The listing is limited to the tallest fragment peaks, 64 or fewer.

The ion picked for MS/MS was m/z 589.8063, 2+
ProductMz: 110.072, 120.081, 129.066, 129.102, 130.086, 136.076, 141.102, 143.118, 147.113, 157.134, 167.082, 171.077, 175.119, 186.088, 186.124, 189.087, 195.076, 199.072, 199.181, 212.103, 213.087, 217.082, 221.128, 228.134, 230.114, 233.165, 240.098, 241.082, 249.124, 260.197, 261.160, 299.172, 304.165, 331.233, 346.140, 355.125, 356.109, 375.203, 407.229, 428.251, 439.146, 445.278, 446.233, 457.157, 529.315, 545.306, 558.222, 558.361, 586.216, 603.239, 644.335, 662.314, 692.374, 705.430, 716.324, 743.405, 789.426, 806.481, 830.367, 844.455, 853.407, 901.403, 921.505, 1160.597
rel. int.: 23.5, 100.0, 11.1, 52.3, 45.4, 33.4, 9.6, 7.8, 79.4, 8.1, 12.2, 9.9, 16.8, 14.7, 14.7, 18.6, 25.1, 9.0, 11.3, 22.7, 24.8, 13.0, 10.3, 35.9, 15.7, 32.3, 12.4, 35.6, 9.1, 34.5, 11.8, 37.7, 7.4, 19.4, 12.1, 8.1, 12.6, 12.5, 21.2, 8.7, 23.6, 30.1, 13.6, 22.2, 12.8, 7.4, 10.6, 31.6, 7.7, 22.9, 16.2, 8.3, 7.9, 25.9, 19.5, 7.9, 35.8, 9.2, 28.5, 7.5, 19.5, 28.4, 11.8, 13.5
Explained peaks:
- 147.113: y(1) +K
- 260.197: y(2) +I
- 331.233: y(3) +A
- 445.278: y(4) +N
- 558.361: y(5) +I
- 705.430: y(6) +F
- 806.481: y(7) +T
- 921.505: y(8) +D
- 129.102: y(1)-H2O
- 130.086: y(1)-NH3
- 428.251: y(4)-NH3
- 240.098: b(2)-H2O
- 241.082: b(2)-NH3
- 355.125: b(3)-H2O
- 356.109: b(3)-NH3
- 457.157: b(4)-NH3
- 603.239: b(5)-H2O
- 716.324: b(6)-H2O
- 830.367: b(7)-H2O
- 901.403: b(8)-H2O
- 230.114: a(2)
- 186.088: internal NA
- 189.087: internal DT-CO
- 199.072: internal DT-H2O
- 217.082: internal DT
- 221.128: internal TF-CO
- 228.134: internal IN
- 233.165: internal FI-CO
- 249.124: internal TF
- 261.160: internal FI
- 299.172: internal INA
- 375.203: internal FIN
- 120.081: immonium F
Rank 1: QEDTFINAIK (0.99)
Modified residues: none
Formula: C52H83N13O18
Monoisotopic mass: 1177.5979 Da
Precursor mass error: +0.1 ppm
Matched intensity: 65%
Bond coverage: 8 of 9

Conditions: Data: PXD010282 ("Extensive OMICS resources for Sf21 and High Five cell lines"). Species in the dataset: Spodoptera frugiperda and Trichoplusia ni. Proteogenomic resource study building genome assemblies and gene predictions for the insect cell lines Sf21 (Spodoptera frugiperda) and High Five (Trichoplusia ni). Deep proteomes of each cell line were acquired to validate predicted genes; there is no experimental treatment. Conditions of this sample: strain: Sf21; material: cells; extract: tryptic peptides, high pH reversed-phase prefractionated; method: MaxQuant Andromeda peak list, HCD FTMS. Enzymatic digestion was performed using trypsin. Note that fragments of known charge are reported as if singly charged.